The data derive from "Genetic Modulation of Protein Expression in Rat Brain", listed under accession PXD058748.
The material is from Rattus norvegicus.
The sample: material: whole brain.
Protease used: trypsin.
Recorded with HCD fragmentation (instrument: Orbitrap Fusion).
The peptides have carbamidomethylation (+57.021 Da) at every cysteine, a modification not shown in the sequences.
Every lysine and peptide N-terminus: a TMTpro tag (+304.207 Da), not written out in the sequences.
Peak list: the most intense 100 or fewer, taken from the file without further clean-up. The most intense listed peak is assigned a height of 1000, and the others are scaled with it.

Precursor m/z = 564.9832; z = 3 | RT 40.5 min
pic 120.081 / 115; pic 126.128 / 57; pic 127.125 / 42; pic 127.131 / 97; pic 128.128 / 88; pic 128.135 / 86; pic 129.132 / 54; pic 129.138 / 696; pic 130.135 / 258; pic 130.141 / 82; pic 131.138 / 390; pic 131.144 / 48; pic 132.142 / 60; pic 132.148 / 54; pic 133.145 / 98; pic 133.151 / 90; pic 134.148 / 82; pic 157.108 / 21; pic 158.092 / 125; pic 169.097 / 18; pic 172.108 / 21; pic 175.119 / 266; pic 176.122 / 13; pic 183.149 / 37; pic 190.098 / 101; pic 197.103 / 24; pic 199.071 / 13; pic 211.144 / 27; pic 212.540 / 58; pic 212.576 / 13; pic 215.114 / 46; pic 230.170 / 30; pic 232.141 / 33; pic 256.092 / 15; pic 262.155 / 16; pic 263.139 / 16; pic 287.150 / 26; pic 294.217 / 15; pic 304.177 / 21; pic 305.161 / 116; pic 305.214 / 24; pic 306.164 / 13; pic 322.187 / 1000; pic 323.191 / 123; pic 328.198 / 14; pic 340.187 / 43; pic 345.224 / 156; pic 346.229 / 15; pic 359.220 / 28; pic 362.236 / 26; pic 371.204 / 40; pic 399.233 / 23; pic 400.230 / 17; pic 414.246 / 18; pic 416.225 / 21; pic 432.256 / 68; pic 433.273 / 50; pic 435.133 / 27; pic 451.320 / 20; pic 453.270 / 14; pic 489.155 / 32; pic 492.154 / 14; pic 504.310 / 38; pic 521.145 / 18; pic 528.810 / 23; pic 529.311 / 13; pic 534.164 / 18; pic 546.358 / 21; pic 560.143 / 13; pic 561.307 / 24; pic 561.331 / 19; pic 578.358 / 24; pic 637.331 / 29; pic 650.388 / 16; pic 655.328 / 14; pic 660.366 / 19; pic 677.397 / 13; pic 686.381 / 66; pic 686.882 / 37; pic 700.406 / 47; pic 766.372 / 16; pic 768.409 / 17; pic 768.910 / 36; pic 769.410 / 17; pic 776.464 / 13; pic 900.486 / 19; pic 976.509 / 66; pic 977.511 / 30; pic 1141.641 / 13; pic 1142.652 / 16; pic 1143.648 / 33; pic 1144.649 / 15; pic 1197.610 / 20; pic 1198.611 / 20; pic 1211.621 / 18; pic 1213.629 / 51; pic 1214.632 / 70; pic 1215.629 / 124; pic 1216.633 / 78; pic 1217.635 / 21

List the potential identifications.
GAAGRPLELSDFR (prob. 0.99)

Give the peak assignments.
120.081 is F immonium; 126.128 is tag reporter; 127.125 is tag reporter; 127.131 is tag reporter; 128.128 is tag reporter; 128.135 is tag reporter; 129.132 is tag reporter; 129.138 is tag reporter; 130.135 is tag reporter; 130.141 is tag reporter; 131.138 is tag reporter; 131.144 is tag reporter; 132.142 is tag reporter; 132.148 is tag reporter; 133.145 is tag reporter; 133.151 is tag reporter; 134.148 is tag reporter; 157.108 is y1-H2O; 158.092 is y1-NH3; 175.119 is y1; 176.122 is y1 M+1; 183.149 is int PL-CO; 211.144 is int PL; 304.177 is y2-H2O; 305.161 is y2-NH3; 305.214 is whole tag; 306.164 is y2-NH3 M+1; 322.187 is y2; 323.191 is y2 M+1; 340.187 is int PLE; 359.220 is b5^2; 362.236 is b1; 399.233 is b6-NH3^2; 433.273 is b2; 453.270 is int PLEL; 504.310 is b3; 528.810 is b8^2; 529.311 is b8^2 M+1; 561.331 is b4; 637.331 is y5; 655.328 is int PLELSD; 686.381 is b11^2; 686.882 is b11^2 M+1; 700.406 is b5-NH3; 766.372 is y6; 976.509 is y8; 977.511 is y8 M+1

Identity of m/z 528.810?
That's b8^2 at m/z 528.810, in other words the first 8 residues (GAAGRPLE), charge 2+.

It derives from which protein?
Lamina-associated polypeptide 2, isoform beta (Tmpo, Q62733), residues 368 to 380.

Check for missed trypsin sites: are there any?
None.